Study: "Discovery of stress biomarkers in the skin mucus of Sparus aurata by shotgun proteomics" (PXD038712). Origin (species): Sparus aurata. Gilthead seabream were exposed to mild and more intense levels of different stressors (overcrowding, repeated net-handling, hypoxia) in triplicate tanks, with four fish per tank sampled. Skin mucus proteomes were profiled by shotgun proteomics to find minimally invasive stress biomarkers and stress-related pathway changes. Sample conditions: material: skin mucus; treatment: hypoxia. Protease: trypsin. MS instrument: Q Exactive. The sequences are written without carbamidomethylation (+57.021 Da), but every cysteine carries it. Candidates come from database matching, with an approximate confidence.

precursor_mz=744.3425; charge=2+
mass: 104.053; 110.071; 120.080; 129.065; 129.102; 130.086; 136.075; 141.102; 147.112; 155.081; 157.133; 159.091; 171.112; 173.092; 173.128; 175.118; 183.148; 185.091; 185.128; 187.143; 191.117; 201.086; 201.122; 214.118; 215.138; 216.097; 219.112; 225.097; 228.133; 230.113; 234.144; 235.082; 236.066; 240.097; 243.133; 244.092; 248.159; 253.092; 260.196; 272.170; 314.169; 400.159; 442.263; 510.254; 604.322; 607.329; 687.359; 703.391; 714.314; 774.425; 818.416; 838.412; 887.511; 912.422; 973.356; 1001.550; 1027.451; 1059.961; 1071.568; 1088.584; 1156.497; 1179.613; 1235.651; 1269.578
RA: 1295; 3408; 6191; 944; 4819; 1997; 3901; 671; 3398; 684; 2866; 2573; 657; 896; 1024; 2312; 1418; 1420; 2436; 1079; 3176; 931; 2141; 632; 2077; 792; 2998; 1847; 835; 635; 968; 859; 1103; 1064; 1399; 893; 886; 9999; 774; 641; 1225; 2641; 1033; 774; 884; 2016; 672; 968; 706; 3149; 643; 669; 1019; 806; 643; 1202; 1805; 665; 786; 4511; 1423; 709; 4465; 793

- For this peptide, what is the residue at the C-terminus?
  Lysine (K)

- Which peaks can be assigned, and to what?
  y1 +K at 147.112; y2 +S at 234.144; y4 +FE at 510.254; y8 at 912.422; y9 +D at 1027.451; y10 +E at 1156.497; y11 +L at 1269.578; b2 +AF at 219.112; y1-H2O at 129.102; y1-NH3 at 130.086; a2 at 191.117; Imm-F at 120.080

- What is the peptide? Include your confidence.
    AFLEDSTDVFESK (probable)
Another precursor seems to contribute: DHFSNLAVNAIMR, 2+, precursor 744.37. Ions: y1 at 175.118; b2 at 253.092; b3 at 400.159; y5 at 604.322; y6 at 703.391; b6 at 714.314; y7 at 774.425; y8 at 887.511; y9 at 1001.550; y10 at 1088.584; y11 at 1235.651